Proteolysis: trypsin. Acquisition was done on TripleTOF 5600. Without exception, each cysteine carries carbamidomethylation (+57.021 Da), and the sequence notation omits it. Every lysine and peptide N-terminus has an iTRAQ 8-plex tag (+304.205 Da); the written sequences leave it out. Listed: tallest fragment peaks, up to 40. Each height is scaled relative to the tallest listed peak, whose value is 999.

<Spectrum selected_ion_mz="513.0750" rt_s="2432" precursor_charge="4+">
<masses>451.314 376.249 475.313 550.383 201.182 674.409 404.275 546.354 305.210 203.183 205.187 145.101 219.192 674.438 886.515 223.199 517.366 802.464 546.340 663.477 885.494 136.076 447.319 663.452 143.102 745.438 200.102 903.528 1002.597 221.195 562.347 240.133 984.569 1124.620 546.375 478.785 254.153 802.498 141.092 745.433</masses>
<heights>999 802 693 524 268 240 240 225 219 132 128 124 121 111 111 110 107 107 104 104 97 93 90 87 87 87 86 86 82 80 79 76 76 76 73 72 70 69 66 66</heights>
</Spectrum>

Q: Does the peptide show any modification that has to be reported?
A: No modification to report.

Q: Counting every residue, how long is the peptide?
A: 15 amino acid residues.

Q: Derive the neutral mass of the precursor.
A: It is 2048.271 Da, since (m/z − 1.00728) × 4 gives that value.

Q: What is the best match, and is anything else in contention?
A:
#1 AVAQAGTVGTLLIVK (prob. 0.99)

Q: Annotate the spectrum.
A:
int AQ	200.10
whole tag	305.21
b1	376.25
a2	447.32
y1	451.31
b2	475.31
b3	546.35
y2	550.38
y3	663.48
b4	674.41
b5	745.44
b6	802.46
b7-H2O	885.49
b7	903.53
b8-H2O	984.57
b8	1002.60